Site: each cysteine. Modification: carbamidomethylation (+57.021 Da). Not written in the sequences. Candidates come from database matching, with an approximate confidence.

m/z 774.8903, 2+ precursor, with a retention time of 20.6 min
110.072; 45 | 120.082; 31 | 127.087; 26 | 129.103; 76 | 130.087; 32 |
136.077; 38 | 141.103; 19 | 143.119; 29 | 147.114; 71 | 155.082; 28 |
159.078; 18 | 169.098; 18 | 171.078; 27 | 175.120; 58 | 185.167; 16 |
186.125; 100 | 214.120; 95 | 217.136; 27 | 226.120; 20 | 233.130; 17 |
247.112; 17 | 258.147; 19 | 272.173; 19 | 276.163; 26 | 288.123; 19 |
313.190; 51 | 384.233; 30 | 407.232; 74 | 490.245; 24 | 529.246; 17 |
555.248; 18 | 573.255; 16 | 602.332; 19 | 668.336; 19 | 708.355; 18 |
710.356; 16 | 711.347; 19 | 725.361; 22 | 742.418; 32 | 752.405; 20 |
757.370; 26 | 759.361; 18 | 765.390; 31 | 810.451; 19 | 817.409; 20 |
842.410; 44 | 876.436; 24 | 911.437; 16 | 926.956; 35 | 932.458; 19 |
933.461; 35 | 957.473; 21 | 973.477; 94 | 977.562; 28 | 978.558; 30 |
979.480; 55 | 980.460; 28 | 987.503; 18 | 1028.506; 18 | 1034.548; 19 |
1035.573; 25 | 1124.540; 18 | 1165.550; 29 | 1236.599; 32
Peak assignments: 147.114 = y1 +K, 407.232 = y3 +PY, 842.410 = y7, 979.480 = y8 +H, 490.245 = y8++, 1165.550 = y9 +W, 1236.599 = y10 +A, 668.336 = y11++ +V, 214.120 = b2 +NV, 313.190 = b3 +V, 384.233 = b4 +A, 129.103 = y1-H2O, 130.087 = y1-NH3, 1124.540 = b10-H2O, 186.125 = a2, 110.072 = Imm-H, 136.077 = Imm-Y
Peptide: NVVAWHGNYTPYK (high, 99%)
Mods: none | Calculated mass: 1547.7521 Da | Error: +9.0 ppm | Explained intensity: 42% | Bond coverage: 7 of 12 | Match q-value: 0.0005 | Protein match: Homogentisate 1,2-dioxygenase (HGD, Q93099) | Residues: 264-276 | Neutral mass: 1547.766 Da | Order not shown by the fragments: N1-V2, G7-T10, P11-Y12

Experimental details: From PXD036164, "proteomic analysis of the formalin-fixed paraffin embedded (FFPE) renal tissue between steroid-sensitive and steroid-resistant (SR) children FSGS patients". Organism(s): Homo sapiens. Recorded for this sample: material: kidney biopsy, formalin-fixed paraffin-embedded; clinical group: focal segmental glomerulosclerosis (children). Protein digestion was performed with trypsin. Measured on Q Exactive HF (HCD).